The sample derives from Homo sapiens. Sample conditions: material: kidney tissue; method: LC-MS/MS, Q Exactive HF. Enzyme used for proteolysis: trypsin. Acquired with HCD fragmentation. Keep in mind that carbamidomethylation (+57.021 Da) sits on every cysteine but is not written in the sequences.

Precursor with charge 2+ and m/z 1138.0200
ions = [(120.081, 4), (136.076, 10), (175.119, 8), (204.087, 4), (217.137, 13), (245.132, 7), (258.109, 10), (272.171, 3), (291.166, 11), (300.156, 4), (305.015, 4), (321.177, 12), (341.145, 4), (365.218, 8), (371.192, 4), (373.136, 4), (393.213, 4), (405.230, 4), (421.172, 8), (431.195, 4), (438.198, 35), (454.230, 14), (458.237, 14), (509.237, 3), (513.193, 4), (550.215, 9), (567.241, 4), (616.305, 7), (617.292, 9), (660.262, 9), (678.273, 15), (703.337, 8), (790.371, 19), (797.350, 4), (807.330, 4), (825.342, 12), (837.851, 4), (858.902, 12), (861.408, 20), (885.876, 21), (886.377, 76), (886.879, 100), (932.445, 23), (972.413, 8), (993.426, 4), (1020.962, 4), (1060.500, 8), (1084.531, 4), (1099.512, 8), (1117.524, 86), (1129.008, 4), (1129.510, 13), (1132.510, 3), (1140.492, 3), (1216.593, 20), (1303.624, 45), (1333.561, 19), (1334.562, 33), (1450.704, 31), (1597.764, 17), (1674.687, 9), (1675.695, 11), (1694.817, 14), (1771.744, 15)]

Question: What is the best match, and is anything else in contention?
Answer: FSADEQFFSVGQAASSSAHSSK
Probability: 99%

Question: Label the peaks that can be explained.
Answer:
1117.524  y12+
1303.624  y14+
1450.704  y15+
932.445  y10+
1216.593  y13+
861.408  y9+
790.371  y8+
1597.764  y16+
678.273  b6+
458.237  y4+
1129.510  prec-NH3++
321.177  y3+
825.342  b7+
258.109  int EQ
660.262  b6-H2O+
550.215  b5+
1060.500  y11+
703.337  y7+
972.413  b8+
1099.512  y12-H2O+
421.172  b4+
616.305  y6+
807.330  b7-H2O+
373.136  int DEQ
120.081  imm(F)
1020.962  y20++
1129.008  prec-H2O++
797.350  a7+
1140.492  b10-H2O+

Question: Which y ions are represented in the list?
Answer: y3, y4, y6, y7, y8, y9, y10, y11, y12, y13, y14, y15, y16 and y20.